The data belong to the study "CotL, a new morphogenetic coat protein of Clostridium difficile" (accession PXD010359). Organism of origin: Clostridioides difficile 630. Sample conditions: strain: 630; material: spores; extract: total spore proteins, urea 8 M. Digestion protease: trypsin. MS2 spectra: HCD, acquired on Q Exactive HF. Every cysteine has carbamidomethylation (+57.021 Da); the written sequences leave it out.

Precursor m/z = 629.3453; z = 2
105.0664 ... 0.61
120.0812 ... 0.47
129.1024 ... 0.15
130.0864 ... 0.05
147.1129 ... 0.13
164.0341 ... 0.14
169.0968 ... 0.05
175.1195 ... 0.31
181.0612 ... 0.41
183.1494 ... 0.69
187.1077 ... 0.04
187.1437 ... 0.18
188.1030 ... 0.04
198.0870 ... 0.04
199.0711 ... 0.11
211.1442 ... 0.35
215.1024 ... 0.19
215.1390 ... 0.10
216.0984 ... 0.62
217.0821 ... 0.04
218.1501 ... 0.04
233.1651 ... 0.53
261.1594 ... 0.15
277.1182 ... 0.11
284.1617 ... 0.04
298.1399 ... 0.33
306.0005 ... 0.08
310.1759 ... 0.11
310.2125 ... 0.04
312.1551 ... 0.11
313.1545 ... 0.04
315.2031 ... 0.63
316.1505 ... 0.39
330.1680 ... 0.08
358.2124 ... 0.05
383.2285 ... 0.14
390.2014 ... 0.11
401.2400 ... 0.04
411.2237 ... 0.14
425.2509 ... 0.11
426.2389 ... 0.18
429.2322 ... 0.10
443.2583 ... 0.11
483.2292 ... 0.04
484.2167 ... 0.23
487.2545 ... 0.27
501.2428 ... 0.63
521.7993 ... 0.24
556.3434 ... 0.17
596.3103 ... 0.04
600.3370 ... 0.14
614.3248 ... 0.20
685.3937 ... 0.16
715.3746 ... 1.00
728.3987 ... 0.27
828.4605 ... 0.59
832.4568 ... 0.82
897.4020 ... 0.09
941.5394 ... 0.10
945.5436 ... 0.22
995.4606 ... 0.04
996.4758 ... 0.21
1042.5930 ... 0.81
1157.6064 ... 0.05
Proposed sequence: SQPLFELQPAK, probability 99%
Chemical formula: C58H92N14O17; Calculated mass: 1256.6765 Da; Precursor error: -0.3 ppm; Share of listed intensity explained: 41%; Bonds covered: 9 of 10; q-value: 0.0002; Protein: 4-hydroxybutyrate CoA transferase (cat2, Q185L2); Protein positions: 179-189; Protein's organism: Clostridioides difficile; Order not shown by the fragments: S1-Q2
Ion assignments:
105.0664 ... 0.61 <unknown>
120.0812 ... 0.47 <Imm-F>
129.1024 ... 0.15 <y1-H2O>
130.0864 ... 0.05 <y1-NH3>
147.1129 ... 0.13 <y1>
164.0341 ... 0.14 <unknown>
169.0968 ... 0.05 <unknown>
175.1195 ... 0.31 <unknown>
181.0612 ... 0.41 <unknown>
183.1494 ... 0.69 <unknown>
187.1077 ... 0.04 <unknown>
187.1437 ... 0.18 <unknown>
188.1030 ... 0.04 <a2>
198.0870 ... 0.04 <b2-H2O>
199.0711 ... 0.11 <b2-NH3>
211.1442 ... 0.35 <unknown>
215.1024 ... 0.19 <unknown>
215.1390 ... 0.10 <unknown>
216.0984 ... 0.62 <b2>
217.0821 ... 0.04 <unknown>
218.1501 ... 0.04 <y2>
233.1651 ... 0.53 <unknown>
261.1594 ... 0.15 <unknown>
277.1182 ... 0.11 <unknown>
284.1617 ... 0.04 <unknown>
298.1399 ... 0.33 <unknown>
306.0005 ... 0.08 <unknown>
310.1759 ... 0.11 <unknown>
310.2125 ... 0.04 <unknown>
312.1551 ... 0.11 <unknown>
313.1545 ... 0.04 <b3>
315.2031 ... 0.63 <y3>
316.1505 ... 0.39 <unknown>
330.1680 ... 0.08 <unknown>
358.2124 ... 0.05 <internal PLF>
383.2285 ... 0.14 <unknown>
390.2014 ... 0.11 <internal LFE>
401.2400 ... 0.04 <unknown>
411.2237 ... 0.14 <unknown>
425.2509 ... 0.11 <y4-H2O>
426.2389 ... 0.18 <b4>
429.2322 ... 0.10 <unknown>
443.2583 ... 0.11 <y4>
483.2292 ... 0.04 <unknown>
484.2167 ... 0.23 <unknown>
487.2545 ... 0.27 <internal PLFE>
501.2428 ... 0.63 <unknown>
521.7993 ... 0.24 <y9 2+>
556.3434 ... 0.17 <y5>
596.3103 ... 0.04 <unknown>
600.3370 ... 0.14 <internal PLFEL>
614.3248 ... 0.20 <unknown>
685.3937 ... 0.16 <y6>
715.3746 ... 1.00 <unknown>
728.3987 ... 0.27 <internal PLFELQ>
828.4605 ... 0.59 <unknown>
832.4568 ... 0.82 <y7>
897.4020 ... 0.09 <unknown>
941.5394 ... 0.10 <unknown>
945.5436 ... 0.22 <y8>
995.4606 ... 0.04 <unknown>
996.4758 ... 0.21 <unknown>
1042.5930 ... 0.81 <y9>
1157.6064 ... 0.05 <unknown>